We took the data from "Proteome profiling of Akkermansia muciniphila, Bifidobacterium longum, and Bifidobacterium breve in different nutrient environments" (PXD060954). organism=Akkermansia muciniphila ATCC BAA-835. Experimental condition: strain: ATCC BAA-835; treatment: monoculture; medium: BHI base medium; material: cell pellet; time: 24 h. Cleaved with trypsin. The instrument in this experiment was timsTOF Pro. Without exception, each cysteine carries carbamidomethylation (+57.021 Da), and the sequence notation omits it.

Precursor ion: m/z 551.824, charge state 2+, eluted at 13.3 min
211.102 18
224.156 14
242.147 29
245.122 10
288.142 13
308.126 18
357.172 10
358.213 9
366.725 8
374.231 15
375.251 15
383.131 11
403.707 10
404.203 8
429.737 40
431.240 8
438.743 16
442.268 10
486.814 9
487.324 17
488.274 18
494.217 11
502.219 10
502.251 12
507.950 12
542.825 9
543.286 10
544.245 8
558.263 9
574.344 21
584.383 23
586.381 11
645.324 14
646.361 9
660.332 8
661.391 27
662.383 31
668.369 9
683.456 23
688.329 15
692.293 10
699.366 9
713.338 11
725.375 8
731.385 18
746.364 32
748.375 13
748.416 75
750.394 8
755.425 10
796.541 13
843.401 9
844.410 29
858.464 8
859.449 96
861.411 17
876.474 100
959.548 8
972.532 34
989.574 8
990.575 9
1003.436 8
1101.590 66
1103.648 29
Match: LLQSSSLQVK
Estimated confidence: 99%
Monoisotopic mass: 1101.6394 Da; Matched intensity: 39%; Bond coverage: 5 of 9; Organism: Akkermansia muciniphila; Residues whose order the peaks leave open: L7-K10
Assigned peaks:
429.737  y8-H2O 2+
438.743  y8 2+
442.268  b4
487.324  y4
542.825  prec-H2O 2+
661.391  y6
731.385  y7-NH3
748.416  y7
858.464  y8-H2O
859.449  y8-NH3
876.474  y8
972.532  y9-NH3
989.574  y9
990.575  y9 iso1